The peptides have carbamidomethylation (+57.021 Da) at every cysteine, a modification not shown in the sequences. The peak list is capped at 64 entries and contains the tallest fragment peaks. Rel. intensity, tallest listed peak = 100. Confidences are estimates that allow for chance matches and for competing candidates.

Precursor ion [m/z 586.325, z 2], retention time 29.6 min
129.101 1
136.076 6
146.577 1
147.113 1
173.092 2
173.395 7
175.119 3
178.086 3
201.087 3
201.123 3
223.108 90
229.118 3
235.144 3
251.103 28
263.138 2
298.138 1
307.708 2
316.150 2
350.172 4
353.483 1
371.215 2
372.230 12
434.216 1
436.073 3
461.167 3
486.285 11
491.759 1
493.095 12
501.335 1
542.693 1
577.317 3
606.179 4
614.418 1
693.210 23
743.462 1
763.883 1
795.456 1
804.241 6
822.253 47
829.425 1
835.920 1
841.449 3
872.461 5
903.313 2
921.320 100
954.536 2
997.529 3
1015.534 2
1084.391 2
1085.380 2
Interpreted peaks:
ion	m/z
y1 +R	175.119
y5++	307.708
y6++ +E	372.230
y8++ +LD	486.285
b2 +AE	201.087
b9	997.529
y3-NH3	371.215
y7-NH3	841.449
y8-NH3	954.536
a2	173.092
parent-H2O++	577.317
Call: AELDELLGRR (confidence 90%)
Bonds covered: 4 of 9; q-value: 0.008; Protein match: Aspartyl/asparaginyl beta-hydroxylase (FEAC_21390, A0A0D8FS92); Protein positions: 81-90; Protein's organism: Ferrimicrobium acidiphilum

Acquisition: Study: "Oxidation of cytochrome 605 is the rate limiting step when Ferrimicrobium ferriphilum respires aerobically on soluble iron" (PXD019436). Organism of origin: Ferrimicrobium acidiphilum DSM 19497. Sample conditions: run type: fraction series; strain: DSM 19497; material: cells; fraction: basic reverse phase fraction 08. Proteins were digested with trypsin. Instrument: Orbitrap Fusion, HCD.